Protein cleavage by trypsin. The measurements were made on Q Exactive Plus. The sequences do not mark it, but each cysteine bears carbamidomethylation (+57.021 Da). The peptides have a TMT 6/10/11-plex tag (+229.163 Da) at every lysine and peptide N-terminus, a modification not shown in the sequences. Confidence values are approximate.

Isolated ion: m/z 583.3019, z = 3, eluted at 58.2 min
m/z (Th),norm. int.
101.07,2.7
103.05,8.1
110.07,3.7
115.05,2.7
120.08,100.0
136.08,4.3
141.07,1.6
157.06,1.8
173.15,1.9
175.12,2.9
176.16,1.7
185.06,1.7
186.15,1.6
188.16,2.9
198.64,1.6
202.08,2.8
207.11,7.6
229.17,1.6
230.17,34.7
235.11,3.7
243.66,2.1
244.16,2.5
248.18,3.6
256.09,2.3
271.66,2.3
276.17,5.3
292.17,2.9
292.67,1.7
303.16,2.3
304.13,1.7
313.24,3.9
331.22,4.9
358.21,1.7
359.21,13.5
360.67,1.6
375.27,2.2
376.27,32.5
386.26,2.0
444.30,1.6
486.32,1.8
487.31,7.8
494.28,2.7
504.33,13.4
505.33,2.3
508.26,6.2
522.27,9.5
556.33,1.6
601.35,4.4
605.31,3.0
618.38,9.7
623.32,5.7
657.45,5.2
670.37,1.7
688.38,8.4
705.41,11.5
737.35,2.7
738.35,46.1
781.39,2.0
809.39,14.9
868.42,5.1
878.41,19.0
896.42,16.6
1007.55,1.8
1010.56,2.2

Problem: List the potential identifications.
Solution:
* EYTDASFSNQK (confidence 0.99)

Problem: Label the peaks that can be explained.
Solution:
- immonium F, 120.08
- b4, 738.35
- intact tag, 230.17
- y1, 376.27
- b6-H2O, 878.41
- b6, 896.42
- b5, 809.39
- b1, 359.21
- y2, 504.33
- y4, 705.41
- y3, 618.38
- b2, 522.27
- y4-NH3, 688.38
- y2-NH3, 487.31
- internal SF-CO, 207.11
- b3, 623.32
- a6, 868.42
- a1, 331.22
- y3-NH3, 601.35
- immonium Y, 136.08
- internal SF, 235.11
- b3-H2O, 605.31
- internal SN, 202.08
- immonium Q, 101.07
- a2, 494.28
- y2-NH3(2+), 244.16
- a5, 781.39

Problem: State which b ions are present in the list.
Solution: b1, b2, b3, b4, b5 and b6.

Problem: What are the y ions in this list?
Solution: y1, y2, y3 and y4.